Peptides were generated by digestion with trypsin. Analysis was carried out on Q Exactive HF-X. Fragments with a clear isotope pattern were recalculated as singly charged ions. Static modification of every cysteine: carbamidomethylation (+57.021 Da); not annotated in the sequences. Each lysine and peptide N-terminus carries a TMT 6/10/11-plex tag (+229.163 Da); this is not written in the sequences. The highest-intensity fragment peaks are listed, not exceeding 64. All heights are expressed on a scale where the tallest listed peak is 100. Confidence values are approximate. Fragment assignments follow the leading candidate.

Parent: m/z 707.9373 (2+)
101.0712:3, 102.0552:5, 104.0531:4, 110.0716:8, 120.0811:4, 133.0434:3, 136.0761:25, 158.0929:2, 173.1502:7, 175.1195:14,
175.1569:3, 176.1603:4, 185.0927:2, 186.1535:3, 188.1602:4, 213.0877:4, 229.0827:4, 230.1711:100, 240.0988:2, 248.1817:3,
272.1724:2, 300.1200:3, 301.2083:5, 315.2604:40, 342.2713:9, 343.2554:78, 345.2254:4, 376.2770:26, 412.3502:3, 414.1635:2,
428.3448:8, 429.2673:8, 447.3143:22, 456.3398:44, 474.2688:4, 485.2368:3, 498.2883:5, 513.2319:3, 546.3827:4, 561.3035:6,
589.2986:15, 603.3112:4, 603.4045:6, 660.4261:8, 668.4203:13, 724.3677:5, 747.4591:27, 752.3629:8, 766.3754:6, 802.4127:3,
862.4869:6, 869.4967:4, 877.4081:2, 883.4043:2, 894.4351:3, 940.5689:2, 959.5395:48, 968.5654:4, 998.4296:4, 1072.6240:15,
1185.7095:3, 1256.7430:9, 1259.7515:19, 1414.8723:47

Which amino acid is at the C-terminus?
Lysine, symbol K.

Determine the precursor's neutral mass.
Neutral mass = 2 × (m/z − 1.00728) = 1413.860 Da.

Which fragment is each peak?
230.1711: cleaved tag | 343.2554: b1 | 959.5395: y8 | 1414.8723: precursor | 456.3398: b2 | 315.2604: a1 | 747.4591: y6 | 376.2770: y1 | 447.3143: y2 | 1072.6240: y9 | 668.4203: b4 | 428.3448: a2 | 660.4261: y5 | 862.4869: y7 | 603.4045: y4 | 213.0877: int PD | 869.4967: b7 | 968.5654: b8 | 546.3827: y3 | 300.1200: int PDS | 513.2319: int PDSGGV | 940.5689: a8 | 185.0927: int PD-CO | 414.1635: int PDSGG

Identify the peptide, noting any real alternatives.
1) ILPDSGGVAK 0.99

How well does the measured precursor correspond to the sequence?
Theoretical m/z 707.9371; mass error +0.2 ppm.